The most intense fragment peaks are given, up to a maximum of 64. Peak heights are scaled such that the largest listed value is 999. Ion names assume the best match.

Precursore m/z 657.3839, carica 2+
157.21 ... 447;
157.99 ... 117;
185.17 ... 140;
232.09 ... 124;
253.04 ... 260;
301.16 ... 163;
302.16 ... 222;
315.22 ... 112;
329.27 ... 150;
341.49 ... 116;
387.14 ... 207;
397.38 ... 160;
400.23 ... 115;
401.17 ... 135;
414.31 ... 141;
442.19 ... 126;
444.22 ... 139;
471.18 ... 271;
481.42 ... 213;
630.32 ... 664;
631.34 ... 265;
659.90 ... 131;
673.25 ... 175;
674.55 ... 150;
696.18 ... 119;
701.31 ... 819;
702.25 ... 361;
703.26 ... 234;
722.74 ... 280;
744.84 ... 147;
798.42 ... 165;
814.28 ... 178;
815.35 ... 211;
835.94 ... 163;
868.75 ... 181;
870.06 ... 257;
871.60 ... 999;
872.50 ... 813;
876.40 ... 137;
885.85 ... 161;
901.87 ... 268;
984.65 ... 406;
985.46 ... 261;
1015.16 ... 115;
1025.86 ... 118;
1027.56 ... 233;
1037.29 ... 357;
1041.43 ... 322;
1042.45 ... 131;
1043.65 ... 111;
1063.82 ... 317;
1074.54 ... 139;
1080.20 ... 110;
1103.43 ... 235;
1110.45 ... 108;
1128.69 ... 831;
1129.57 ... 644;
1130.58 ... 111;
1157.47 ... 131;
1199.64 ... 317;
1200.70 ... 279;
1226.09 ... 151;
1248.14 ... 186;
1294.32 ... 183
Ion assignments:
ion	m/z
y2	232.09
y4	444.22
y5	630.32
y6	701.31
y7	814.28
y8	871.60
y9	984.65
y10	1041.43
y11	1128.69
y12	1199.64
b2	185.17
b4	329.27
b5	442.19
a4	301.16
a5	414.31
a2 or y1-18	157.21
y5+i	631.34
y6+i	702.25
y9+i	985.46
y10+i	1042.45
y11+i	1129.57
y12+i	1200.70
Putative IDs:
* IASGLGLAWIVGR selected as M+1 (45%)
* something unlisted (55%)
Neutral mass: 1312.753 Da (M+1 peak)

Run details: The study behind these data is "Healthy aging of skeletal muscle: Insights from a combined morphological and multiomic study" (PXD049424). The sample was prepared from Homo sapiens. Recorded for this sample: material: skeletal muscle biopsy; clinical group: healthy (no neuromuscular disorder); extract: whole tissue protein lysate, tryptic digest. Enzyme used for proteolysis: trypsin. Spectra were acquired by HCD fragmentation; the instrument was Orbitrap Fusion Lumos. Fragments were measured at unit resolution, so match them within 0.5 m/z.